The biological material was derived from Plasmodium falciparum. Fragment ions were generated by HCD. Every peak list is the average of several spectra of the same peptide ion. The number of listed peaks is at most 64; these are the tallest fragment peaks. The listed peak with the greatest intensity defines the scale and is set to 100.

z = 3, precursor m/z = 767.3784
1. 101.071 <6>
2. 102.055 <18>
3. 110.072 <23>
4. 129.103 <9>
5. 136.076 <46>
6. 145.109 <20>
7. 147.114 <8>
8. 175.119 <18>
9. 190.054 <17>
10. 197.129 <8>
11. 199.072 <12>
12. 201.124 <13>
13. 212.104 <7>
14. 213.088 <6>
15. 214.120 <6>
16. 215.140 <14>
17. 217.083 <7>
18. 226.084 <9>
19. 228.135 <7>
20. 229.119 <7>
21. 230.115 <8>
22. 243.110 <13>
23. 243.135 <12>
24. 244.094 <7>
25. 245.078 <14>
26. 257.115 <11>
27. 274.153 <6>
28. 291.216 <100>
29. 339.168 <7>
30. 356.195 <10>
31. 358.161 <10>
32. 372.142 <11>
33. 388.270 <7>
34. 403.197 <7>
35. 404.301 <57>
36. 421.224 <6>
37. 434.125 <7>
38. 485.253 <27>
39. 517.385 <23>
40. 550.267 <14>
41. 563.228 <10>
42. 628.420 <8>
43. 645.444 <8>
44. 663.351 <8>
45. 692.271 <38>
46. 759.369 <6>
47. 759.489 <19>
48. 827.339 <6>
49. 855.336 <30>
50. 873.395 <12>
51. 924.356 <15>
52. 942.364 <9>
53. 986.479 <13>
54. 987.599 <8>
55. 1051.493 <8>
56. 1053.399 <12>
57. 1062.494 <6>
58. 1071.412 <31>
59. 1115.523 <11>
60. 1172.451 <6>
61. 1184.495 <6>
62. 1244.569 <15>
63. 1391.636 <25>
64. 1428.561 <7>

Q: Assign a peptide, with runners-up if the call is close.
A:
  [+144.1021]-EEC[+57.0215]EYSELEDINQLIK[+144.1021], 99%

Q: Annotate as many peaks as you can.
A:
- 291.216: y1
- 404.301: y2
- 517.385: y3
- 645.444: y4
- 759.489: y5
- 987.599: y7
- 274.153: b1
- 403.197: b2
- 563.228: b3
- 692.271: b4
- 855.336: b5
- 942.364: b6
- 1071.412: b7
- 1184.495: b8
- 1428.561: b10
- 628.420: y4-NH3
- 924.356: b6-H2O
- 1053.399: b7-H2O
- 827.339: a5
- 199.072: internal SE-H2O
- 201.124: internal DI-CO
- 215.140: internal EL-CO
- 217.083: internal SE
- 228.135: internal IN
- 229.119: internal DI
- 243.110: internal NQ
- 243.135: internal EL
- 245.078: internal ED
- 356.195: internal INQ
- 358.161: internal LED
- 101.071: Imm-Q
- 102.055: Imm-E
- 136.076: Imm-Y
- 145.109: intact tag

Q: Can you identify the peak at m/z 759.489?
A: The signal at m/z 759.489 corresponds to y5, namely the last 5 residues (NQLIK), charge 1+.

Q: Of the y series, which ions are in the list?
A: y1, y2, y3, y4, y5 and y7.